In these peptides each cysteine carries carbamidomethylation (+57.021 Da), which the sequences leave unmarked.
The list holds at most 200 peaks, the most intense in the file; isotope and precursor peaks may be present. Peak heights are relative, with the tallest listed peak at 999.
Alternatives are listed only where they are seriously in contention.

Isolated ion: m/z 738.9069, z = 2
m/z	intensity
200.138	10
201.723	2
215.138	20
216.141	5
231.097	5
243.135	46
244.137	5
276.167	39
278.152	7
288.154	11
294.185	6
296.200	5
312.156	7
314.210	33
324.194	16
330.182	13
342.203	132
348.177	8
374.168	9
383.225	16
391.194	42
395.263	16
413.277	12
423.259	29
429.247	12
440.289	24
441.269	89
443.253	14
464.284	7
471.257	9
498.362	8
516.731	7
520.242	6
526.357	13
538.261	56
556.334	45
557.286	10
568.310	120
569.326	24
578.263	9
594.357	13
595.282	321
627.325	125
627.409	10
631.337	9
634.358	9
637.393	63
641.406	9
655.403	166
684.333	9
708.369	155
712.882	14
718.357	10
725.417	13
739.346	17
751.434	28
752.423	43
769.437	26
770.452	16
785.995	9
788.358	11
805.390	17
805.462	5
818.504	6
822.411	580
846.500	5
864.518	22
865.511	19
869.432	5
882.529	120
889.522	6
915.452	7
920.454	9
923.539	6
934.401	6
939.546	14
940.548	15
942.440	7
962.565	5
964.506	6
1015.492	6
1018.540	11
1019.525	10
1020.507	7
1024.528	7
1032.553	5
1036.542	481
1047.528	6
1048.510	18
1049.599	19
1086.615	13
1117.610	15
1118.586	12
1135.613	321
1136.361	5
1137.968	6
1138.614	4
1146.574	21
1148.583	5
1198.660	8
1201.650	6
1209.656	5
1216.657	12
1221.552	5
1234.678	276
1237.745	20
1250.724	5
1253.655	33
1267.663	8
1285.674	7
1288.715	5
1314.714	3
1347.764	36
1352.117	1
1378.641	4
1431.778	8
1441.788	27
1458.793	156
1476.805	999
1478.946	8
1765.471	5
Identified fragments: [(276.167, "y2+"), (391.194, "y3+"), (538.261, "y4+"), (595.282, "y5+"), (708.369, "y6+"), (822.411, "y7+"), (1036.542, "y8+"), (1135.613, "y9+"), (568.310, "y9++"), (1234.678, "y10+"), (1347.764, "y11+"), (243.135, "b2+"), (342.203, "b3+"), (441.269, "b4+"), (655.403, "b5+"), (769.437, "b6+"), (882.529, "b7+"), (939.546, "b8+"), (1086.615, "b9+"), (1201.650, "b10+"), (374.168, "y3-NH3+"), (578.263, "y5-NH3+"), (805.390, "y7-NH3+"), (1018.540, "y8-H2O+"), (1019.525, "y8-NH3+"), (1117.610, "y9-H2O+"), (1118.586, "y9-NH3+"), (1216.657, "y10-H2O+"), (324.194, "b3-H2O+"), (423.259, "b4-H2O+"), (637.393, "b5-H2O+"), (751.434, "b6-H2O+"), (752.423, "b6-NH3+"), (864.518, "b7-H2O+"), (865.511, "b7-NH3+"), (1285.674, "b11-NH3+"), (215.138, "a2+"), (314.210, "a3+"), (413.277, "a4+"), (627.409, "a5+"), (1476.805, "precursor+"), (526.357, "internal LVVK(hib)"), (216.141, "a2+ M+1"), (244.137, "b2+ M+1"), (940.548, "b8+ M+1")]
Candidate sequences:
- ELVVK(hib)NLGFDTR [90%]
PTMs: hydroxyisobutyrylation on K5
Monoisotopic mass: 1475.7984 Da
Protein: ATP-dependent 6-phosphofructokinase, platelet type (Pfkp, Q9WUA3)
Protein positions: 289-300
Protein's organism: Mus musculus
Order not shown by the fragments: T11-R12

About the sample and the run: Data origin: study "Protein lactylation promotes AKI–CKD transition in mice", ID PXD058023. organism=Mus musculus. Recorded for this sample: material: kidney. Protein digestion was performed with trypsin. Source instrument: timsTOF Pro. Processing: isotope clusters collapsed and converted to charge 1; other peaks left as measured.